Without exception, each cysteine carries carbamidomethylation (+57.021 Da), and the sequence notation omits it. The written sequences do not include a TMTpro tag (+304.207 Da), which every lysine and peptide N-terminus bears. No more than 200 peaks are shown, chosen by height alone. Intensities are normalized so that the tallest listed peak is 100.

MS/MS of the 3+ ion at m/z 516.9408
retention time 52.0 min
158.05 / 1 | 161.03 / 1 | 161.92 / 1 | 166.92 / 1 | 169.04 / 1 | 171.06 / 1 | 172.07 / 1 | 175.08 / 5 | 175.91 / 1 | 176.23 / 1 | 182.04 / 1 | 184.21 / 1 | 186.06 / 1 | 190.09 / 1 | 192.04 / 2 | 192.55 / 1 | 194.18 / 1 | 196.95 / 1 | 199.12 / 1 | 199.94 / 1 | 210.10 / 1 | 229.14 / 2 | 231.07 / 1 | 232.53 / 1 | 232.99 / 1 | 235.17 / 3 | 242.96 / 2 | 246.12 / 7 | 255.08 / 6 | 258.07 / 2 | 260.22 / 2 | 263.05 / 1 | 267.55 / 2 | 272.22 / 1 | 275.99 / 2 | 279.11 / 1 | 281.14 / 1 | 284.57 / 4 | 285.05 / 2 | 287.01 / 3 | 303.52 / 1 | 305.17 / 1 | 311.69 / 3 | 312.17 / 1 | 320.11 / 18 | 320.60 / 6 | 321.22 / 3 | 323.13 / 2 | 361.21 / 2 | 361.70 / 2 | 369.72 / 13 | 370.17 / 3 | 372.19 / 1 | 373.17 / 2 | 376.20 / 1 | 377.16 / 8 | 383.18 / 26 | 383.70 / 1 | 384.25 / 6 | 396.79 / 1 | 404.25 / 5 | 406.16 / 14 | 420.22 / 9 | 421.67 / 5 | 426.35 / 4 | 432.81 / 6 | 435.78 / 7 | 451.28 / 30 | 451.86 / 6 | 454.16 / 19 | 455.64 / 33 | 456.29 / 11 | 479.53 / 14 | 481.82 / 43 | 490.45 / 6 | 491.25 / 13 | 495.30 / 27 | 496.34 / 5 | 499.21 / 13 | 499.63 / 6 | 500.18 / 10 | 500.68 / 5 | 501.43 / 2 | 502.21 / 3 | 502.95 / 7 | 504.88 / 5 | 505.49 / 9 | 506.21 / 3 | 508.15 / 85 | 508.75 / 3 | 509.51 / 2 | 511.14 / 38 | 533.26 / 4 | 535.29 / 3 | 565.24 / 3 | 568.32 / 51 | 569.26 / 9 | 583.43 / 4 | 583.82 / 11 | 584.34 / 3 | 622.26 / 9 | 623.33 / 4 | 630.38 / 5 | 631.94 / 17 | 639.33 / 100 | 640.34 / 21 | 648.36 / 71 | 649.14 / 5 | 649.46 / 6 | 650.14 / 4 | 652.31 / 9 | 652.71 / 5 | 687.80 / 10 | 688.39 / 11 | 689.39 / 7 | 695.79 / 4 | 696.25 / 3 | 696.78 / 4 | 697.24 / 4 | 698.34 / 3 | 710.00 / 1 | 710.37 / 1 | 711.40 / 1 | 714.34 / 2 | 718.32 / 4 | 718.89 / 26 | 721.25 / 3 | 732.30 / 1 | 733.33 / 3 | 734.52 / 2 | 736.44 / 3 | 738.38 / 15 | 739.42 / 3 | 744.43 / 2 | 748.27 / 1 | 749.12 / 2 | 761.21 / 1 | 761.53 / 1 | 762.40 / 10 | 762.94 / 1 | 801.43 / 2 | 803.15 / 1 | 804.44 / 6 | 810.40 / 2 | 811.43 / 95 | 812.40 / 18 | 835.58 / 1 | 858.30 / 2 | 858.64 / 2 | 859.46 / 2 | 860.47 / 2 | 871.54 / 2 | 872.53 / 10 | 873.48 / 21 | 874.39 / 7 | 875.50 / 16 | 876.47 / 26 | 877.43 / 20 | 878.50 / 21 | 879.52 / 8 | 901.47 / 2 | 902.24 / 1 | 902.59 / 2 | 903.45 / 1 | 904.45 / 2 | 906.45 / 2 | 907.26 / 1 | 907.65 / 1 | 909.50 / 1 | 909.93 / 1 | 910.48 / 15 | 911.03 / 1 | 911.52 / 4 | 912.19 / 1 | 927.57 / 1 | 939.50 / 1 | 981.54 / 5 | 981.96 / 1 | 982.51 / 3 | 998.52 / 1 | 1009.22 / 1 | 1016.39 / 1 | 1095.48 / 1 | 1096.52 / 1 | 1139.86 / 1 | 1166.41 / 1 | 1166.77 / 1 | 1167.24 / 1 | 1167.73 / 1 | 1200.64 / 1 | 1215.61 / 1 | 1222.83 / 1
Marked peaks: y1 +R (175.08); y2 +A (246.12); y3 +H (383.18); y4 +A (454.16); y5 +N (568.32); y6 +A (639.33); y6^2 (320.11); y7 +V (738.38); y7^2 (369.72); y8 +Y (901.47); y8^2 (451.28); y9^2 +D (508.75); b1 +D (420.22); b2 +L (533.26); b3 +D (648.36); b4 +Y (811.43); b5 +V (910.48); b5^2 (455.64); b6 +A (981.54); b6^2 (491.25); b8^2 +NA (583.82); b9^2 +H (652.31); b10^2 +A (687.80); y6-NH3 (622.26); b3-H2O (630.38); prec-H2O^3 (511.14); y5 M+1 (569.26); y6-NH3 M+1 (623.33); y6 M+1 (640.34); y7 M+1 (739.42); b4 M+1 (812.40)
Call: DLDYVANAHAR
Match confidence: high, 99%
PTMs: only the fixed ones | Molecular formula: C61[13C]7H106N18[15N]2O21 | Error: -0.7 ppm | Backbone bonds with an ion: 10 of 10 | Protein match: Ribose operon repressor (KY5_2243, A0A291Q6A6) | Residues: 45-55 | Precursor neutral mass: 1547.801 Da

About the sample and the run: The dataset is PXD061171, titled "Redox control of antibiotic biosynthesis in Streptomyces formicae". Sample organism: Streptomyces formicae. Protein cleavage by trypsin. Spectra were acquired by CID fragmentation; the instrument was Orbitrap Eclipse. The fragment scans are low resolution (about ±0.5 m/z).